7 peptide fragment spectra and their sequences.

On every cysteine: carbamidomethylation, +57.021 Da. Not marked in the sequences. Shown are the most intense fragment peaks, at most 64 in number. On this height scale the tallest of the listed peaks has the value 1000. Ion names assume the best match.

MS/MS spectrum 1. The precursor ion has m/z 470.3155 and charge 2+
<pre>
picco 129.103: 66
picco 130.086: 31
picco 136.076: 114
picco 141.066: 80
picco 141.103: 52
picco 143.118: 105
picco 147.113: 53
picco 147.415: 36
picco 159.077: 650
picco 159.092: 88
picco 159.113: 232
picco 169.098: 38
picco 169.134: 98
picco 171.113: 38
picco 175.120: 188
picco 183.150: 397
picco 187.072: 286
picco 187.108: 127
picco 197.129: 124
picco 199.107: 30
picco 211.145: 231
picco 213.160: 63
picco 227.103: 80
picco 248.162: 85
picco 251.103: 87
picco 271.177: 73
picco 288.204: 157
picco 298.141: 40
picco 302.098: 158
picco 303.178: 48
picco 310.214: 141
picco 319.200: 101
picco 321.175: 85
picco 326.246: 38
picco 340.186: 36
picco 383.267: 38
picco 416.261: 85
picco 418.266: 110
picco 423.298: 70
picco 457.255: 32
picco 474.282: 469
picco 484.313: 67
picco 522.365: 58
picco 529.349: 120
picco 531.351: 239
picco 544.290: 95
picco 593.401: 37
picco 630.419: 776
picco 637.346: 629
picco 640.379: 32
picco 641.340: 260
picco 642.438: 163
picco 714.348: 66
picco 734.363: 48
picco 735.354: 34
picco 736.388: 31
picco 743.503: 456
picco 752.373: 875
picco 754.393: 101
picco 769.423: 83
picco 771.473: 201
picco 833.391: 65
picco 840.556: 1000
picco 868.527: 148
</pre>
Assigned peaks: 147.113 = y1, 248.162 = y2, 319.200 = y3, 418.266 = y4, 531.351 = y5, 630.419 = y6, 743.503 = y7, 840.556 = y8, 197.129 = b2, 310.214 = b3, 522.365 = b5, 129.103 = y1-H2O, 130.086 = y1-NH3, 169.134 = a2, 326.246 = int. IVL, 383.267 = int. VLVA, 423.298 = int. PIVL, 593.401 = int. PIVLVA
Proposed peptides:
- VPIVLVATK (99%)
Explained intensity: 33% | Backbone bonds with an ion: 8 of 8 | Residues whose order the peaks leave open: none

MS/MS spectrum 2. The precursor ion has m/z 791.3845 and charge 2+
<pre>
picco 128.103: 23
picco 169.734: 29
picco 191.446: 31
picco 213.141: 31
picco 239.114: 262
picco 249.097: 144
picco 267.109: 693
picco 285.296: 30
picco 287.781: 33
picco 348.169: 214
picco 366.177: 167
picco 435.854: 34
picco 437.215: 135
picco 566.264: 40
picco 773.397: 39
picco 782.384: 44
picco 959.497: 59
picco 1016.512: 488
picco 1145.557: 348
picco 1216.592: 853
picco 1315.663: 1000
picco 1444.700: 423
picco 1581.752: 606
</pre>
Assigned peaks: 959.497 = y9, 1016.512 = y10, 1145.557 = y11, 1216.592 = y12, 1315.663 = y13, 1444.700 = y14, 267.109 = b2, 366.177 = b3, 437.215 = b4, 249.097 = b2-H2O, 348.169 = b3-H2O, 239.114 = a2, 782.384 = precursor-H2O²⁺, 1581.752 = precursor
Proposed peptides:
- HEVAEGGENLSVGQR (90%)
Explained intensity: 95% | Backbone bonds with an ion: 6 of 14 | Residues whose order the peaks leave open: G7-R15

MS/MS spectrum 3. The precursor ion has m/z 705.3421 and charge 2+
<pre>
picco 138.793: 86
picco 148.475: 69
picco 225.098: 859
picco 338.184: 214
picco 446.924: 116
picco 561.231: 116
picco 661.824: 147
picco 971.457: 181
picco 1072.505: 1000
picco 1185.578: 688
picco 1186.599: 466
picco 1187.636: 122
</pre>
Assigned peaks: 971.457 = y8, 1072.505 = y9, 1185.578 = y10, 661.824 = y11²⁺, 225.098 = b2, 338.184 = b3
Proposed peptides:
- SHLTDSHTNLER (90%)
Explained intensity: 76% | Backbone bonds with an ion: 4 of 11 | Residues whose order the peaks leave open: D5-R12

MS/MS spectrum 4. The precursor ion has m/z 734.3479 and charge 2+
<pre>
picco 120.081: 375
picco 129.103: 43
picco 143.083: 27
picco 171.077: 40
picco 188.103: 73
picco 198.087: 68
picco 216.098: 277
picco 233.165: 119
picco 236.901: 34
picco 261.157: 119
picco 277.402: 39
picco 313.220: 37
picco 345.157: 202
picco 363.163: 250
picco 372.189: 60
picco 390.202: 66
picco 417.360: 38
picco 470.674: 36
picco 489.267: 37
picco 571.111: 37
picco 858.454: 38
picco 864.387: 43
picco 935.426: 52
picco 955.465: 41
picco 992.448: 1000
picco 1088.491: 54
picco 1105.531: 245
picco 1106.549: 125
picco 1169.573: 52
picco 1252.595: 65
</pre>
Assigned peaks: 261.157 = y2, 390.202 = y3, 489.267 = y4, 864.387 = y7, 935.426 = y8, 992.448 = y9, 1105.531 = y10, 1252.595 = y11, 216.098 = b2, 363.163 = b3, 129.103 = y1-H2O, 372.189 = y3-H2O, 198.087 = b2-H2O, 345.157 = b3-H2O, 188.103 = a2, 120.081 = immonium F
Proposed peptides:
- NTFIGANCTVENK (99%)
Explained intensity: 81% | Backbone bonds with an ion: 8 of 12 | Residues whose order the peaks leave open: N1-T2, N7-T9, N12-K13

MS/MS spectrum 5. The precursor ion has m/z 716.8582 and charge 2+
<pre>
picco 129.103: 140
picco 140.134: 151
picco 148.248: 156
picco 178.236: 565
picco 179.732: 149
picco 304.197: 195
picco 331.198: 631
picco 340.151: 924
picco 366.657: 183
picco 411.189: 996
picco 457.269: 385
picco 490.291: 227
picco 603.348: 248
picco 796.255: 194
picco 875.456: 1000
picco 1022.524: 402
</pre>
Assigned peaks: 331.198 = y3, 603.348 = y6, 875.456 = y9, 1022.524 = y10, 340.151 = b3, 411.189 = b4, 129.103 = y1-H2O
Proposed peptides:
- [-17.0265]-QVEAFGSQSGKPSK (90%)
Explained intensity: 66% | Backbone bonds with an ion: 5 of 13 | Residues whose order the peaks leave open: Q1-E3, G6-Q8, S9-K11, P12-K14

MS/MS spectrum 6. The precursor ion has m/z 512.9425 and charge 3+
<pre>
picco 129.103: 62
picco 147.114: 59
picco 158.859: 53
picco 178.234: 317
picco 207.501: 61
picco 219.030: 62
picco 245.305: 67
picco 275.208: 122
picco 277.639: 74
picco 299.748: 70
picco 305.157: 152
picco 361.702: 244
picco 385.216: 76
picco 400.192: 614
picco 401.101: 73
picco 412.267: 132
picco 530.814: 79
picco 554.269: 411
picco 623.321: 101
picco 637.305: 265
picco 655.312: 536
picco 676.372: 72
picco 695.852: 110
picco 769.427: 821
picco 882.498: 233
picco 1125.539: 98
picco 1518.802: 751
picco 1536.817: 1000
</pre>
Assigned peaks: 147.114 = y1, 275.208 = y2, 412.267 = y3, 769.427 = y6, 385.216 = y6²⁺, 882.498 = y7, 400.192 = b3, 554.269 = b5, 277.639 = b5²⁺, 655.312 = b6, 1125.539 = b10, 695.852 = b12²⁺, 129.103 = y1-H2O, 637.305 = b6-H2O, 1536.817 = precursor
Proposed peptides:
- RENPGTLDEIHKK (99%)
Explained intensity: 69% | Backbone bonds with an ion: 7 of 12 | Residues whose order the peaks leave open: R1-N3, P4-G5, D8-I10

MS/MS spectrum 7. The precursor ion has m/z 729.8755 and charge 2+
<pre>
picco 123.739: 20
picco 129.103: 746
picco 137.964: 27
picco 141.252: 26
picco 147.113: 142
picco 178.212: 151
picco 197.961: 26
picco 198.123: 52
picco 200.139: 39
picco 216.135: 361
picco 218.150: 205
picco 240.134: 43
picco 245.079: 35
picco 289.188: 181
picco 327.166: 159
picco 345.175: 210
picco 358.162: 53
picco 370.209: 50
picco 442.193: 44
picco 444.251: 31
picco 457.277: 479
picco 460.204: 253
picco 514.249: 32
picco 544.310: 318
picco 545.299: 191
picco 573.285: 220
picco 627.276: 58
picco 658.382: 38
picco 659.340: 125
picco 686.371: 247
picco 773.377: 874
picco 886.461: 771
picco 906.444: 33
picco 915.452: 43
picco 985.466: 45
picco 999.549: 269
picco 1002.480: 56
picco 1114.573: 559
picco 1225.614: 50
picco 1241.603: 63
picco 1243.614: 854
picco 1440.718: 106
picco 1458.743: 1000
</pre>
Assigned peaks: 147.113 = y1, 218.150 = y2, 289.188 = y3, 457.277 = y5, 544.310 = y6, 659.340 = y7, 773.377 = y8, 886.461 = y9, 999.549 = y10, 1114.573 = y11, 1243.614 = y12, 216.135 = b2, 345.175 = b3, 460.204 = b4, 573.285 = b5, 686.371 = b6, 915.452 = b8, 1002.480 = b9, 1241.603 = b12, 129.103 = y1-H2O, 200.139 = y2-H2O, 1225.614 = y12-H2O, 198.123 = b2-H2O, 327.166 = b3-H2O, 442.193 = b4-H2O, 658.382 = a6, 1458.743 = precursor, 240.134 = int. PAA, 245.079 = int. ED, 358.162 = int. EDL
Proposed peptides:
- SKEDLINDSPAAAK (99%)
Explained intensity: 91% | Backbone bonds with an ion: 11 of 13 | Residues whose order the peaks leave open: S1-K2, P10-A11

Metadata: The study's record names Spodoptera frugiperda and Trichoplusia ni. Digestion enzyme: trypsin. Fragments with a clear isotope pattern were recalculated as singly charged ions.